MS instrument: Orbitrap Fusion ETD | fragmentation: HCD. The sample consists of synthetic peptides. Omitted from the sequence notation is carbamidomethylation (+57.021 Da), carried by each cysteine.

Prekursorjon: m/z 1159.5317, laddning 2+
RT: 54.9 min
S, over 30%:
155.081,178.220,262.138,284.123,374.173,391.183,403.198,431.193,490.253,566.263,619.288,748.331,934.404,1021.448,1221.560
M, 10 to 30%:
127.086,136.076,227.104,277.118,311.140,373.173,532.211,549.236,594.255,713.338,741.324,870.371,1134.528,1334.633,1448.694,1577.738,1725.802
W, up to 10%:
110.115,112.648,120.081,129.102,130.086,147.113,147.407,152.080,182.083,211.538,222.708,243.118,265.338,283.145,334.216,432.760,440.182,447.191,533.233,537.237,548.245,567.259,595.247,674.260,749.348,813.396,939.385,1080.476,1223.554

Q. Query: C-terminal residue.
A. K (lysine).

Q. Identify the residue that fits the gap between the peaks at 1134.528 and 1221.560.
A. Observed 87.032, residue mass 87.032, matched to serine (S).

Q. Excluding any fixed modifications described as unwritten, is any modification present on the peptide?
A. Nope.

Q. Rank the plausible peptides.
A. GPEFYFENISLSWEEVEDK, confident, 99%

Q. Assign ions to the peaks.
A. 120.081 immonium F; 127.086 a2; 129.102 y1-H2O; 130.086 y1-NH3; 136.076 immonium Y; 147.113 y1; 155.081 b2; 227.104 internal PE; 262.138 y2; 277.118 internal EF; 283.145 internal FY-CO; 284.123 b3; 311.140 internal FY; 373.173 y3-H2O; 374.173 internal PEF; 391.183 y3; 403.198 a4; 431.193 b4; 440.182 internal EFY; 490.253 y4; 532.211 internal SWEE; 537.237 internal PEFY; 566.263 a5; 567.259 a5 M+1; 594.255 b5; 619.288 y5; 713.338 a6; 741.324 b6; 748.331 y6; 870.371 b7; 934.404 y7; 1021.448 y8; 1080.476 b9-NH3; 1134.528 y9; 1221.560 y10; 1334.633 y11; 1448.694 y12; 1577.738 y13

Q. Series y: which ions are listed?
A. y1, y2, y3, y4, y5, y6, y7, y8, y9, y10, y11, y12 and y13.